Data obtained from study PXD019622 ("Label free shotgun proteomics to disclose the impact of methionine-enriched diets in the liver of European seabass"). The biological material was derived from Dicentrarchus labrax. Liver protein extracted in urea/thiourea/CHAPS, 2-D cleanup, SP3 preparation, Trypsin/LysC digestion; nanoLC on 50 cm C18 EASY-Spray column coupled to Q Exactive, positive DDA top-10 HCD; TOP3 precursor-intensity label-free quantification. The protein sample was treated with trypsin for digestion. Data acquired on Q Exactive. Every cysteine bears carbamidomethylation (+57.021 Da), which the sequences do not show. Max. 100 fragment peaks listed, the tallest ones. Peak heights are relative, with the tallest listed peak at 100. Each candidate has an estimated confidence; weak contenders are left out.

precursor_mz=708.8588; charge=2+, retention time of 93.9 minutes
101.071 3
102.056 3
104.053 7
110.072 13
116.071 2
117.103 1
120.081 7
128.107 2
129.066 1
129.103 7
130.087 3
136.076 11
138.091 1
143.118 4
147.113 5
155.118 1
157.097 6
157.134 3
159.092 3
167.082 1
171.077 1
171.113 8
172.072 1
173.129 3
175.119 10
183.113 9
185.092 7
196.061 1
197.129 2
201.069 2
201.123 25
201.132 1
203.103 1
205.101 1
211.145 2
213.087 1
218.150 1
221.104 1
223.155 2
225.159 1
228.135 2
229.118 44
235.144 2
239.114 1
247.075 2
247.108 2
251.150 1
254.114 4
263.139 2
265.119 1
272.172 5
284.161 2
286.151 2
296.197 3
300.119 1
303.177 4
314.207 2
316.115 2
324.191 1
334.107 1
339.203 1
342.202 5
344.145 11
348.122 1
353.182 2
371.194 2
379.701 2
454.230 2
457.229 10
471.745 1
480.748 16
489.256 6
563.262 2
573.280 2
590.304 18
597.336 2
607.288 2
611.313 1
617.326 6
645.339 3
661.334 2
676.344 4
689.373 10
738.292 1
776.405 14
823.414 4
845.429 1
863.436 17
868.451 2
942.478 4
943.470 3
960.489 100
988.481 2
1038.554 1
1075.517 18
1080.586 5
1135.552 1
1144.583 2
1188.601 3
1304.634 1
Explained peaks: 101.071 immonium Q | 157.097 internal PS-CO | 159.092 immonium W | 167.082 internal PS-H2O | 175.119 y1+ | 185.092 internal PS | 201.123 a2+ | 213.087 internal DP | 229.118 b2+ | 286.151 y2-NH3+ | 300.119 internal DPS | 303.177 y2+ | 314.207 a3+ | 324.191 b3-H2O+ | 342.202 b3+ | 344.145 internal DID | 371.194 internal PSSV | 379.701 y6-H2O++ | 457.229 b4+ | 471.745 y8-H2O++ | 480.748 y8++ | 489.256 y3+ | 573.280 y4-NH3+ | 590.304 y4+ | 689.373 y5+ | 776.405 y6+ | 845.429 y7-H2O+ | 863.436 y7+ | 942.478 y8-H2O+ | 943.470 y8-NH3+ | 960.489 y8+ | 1075.517 y9+ | 1188.601 y10+
Likeliest peptide: LDIDPSSVTWQR [0.99]
Modifications: none
Molecular formula: C62H97N17O21
Monoisotopic mass: 1415.7045 Da
Error: -1.0 ppm
Intensity explained: 65%
Cleavages seen: 10 of 11
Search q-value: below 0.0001
Precursor neutral mass: 1415.703 Da
Order not fixed by the main ion series: L1-D2